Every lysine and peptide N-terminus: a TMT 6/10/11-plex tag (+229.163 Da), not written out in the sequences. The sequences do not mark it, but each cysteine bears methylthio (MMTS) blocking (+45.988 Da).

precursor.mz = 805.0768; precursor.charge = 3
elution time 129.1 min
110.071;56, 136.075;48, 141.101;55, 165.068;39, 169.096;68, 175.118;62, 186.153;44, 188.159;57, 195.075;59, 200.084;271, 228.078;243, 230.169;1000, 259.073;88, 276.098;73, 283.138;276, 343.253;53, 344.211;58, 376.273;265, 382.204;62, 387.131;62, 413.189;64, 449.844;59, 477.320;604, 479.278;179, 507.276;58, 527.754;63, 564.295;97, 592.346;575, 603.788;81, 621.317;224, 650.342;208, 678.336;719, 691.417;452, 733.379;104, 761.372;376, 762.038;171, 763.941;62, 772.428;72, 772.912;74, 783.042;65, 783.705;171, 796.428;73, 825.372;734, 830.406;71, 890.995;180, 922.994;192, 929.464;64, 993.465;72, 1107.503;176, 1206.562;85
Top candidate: GGYGGGM[Oxidation]PANVQM[Oxidation]QLVDTK [high, 99%]
Modifications: oxidation on M7 and oxidation on M13; Calculated monoisotopic mass: 2412.2183 Da; Backbone bonds with an ion: 13 of 18
Peak annotations:
110.071;56 "?", 136.075;48 "immonium Y", 141.101;55 "int(PA-CO)", 165.068;39 "?", 169.096;68 "int(PA)", 175.118;62 "?", 186.153;44 "?", 188.159;57 "?", 195.075;59 "?", 200.084;271 "?", 228.078;243 "?", 230.169;1000 "tag ion", 259.073;88 "?", 276.098;73 "int(QM[Oxidation])", 283.138;276 "int(PAN)", 343.253;53 "?", 344.211;58 "b2", 376.273;265 "y1", 382.204;62 "int(PANV)", 387.131;62 "?", 413.189;64 "?", 449.844;59 "?", 477.320;604 "y2", 479.278;179 "a3", 507.276;58 "b3", 527.754;63 "?", 564.295;97 "b4", 592.346;575 "y3", 603.788;81 "?", 621.317;224 "b5", 650.342;208 "a6", 678.336;719 "b6", 691.417;452 "y4", 733.379;104 "?", 761.372;376 "b7-CH4SO", 762.038;171 "?", 763.941;62 "?", 772.428;72 "?", 772.912;74 "?", 783.042;65 "?", 783.705;171 "?", 796.428;73 "?", 825.372;734 "b7", 830.406;71 "?", 890.995;180 "?", 922.994;192 "?", 929.464;64 "b9-CH4SO", 993.465;72 "b9", 1107.503;176 "b10", 1206.562;85 "b11"

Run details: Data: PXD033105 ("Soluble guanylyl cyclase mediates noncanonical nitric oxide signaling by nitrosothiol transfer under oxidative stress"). Species listed for the study: Mus musculus and Rattus norvegicus. Proteins digested with trypsin, TMT 10-plex labelled, pooled, high-pH RP fractionated; biotinylated (formerly S-nitrosated) peptides enriched by avidin affinity; nano-LC C18 on Orbitrap, data-dependent CID MS/MS. The protein sample was treated with trypsin for digestion. Tandem mass spectra were obtained on Q Exactive HF.